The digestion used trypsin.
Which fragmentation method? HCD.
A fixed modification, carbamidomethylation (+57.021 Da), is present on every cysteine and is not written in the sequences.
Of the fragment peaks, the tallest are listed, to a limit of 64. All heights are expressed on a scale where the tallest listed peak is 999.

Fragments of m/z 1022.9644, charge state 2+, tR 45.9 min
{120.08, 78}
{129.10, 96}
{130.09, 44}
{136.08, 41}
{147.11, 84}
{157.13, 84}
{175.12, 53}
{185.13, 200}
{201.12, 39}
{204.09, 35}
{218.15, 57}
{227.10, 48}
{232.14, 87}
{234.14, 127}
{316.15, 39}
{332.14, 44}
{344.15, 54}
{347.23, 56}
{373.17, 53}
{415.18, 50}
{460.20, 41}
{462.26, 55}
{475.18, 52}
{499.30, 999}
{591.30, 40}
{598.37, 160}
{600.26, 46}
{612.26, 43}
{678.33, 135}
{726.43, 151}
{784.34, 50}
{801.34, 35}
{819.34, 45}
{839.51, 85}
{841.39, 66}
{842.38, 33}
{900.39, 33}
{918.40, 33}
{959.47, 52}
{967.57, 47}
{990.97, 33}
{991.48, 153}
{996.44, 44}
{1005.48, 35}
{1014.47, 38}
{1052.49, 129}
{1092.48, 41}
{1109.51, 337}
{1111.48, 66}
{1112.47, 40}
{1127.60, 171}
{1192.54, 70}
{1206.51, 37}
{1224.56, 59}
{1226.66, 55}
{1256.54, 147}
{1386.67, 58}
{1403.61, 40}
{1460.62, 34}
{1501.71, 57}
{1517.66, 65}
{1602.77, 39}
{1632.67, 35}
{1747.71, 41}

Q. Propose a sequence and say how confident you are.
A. IAIDDGGFM[Oxidation]GPNYSEDLSK
ID confidence: almost certain, 99%
Alternatives: n/a

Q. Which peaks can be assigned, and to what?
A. 120.08 is F immonium, 129.10 is y1-H2O, 130.09 is y1-NH3, 136.08 is Y immonium, 147.11 is y1, 157.13 is a2, 185.13 is b2, 234.14 is y2, 316.15 is int DLS, 344.15 is int IDD, 347.23 is y3, 415.18 is int AIDD, 462.26 is y4, 591.30 is y5, 678.33 is y6, 841.39 is y7, 918.40 is b9-H2O, 1052.49 is y9, 1092.48 is y10-NH3, 1109.51 is y10, 1192.54 is y11-CH4SO, 1256.54 is y11, 1403.61 is y12, 1460.62 is y13, 1517.66 is y14, 1632.67 is y15, 1747.71 is y16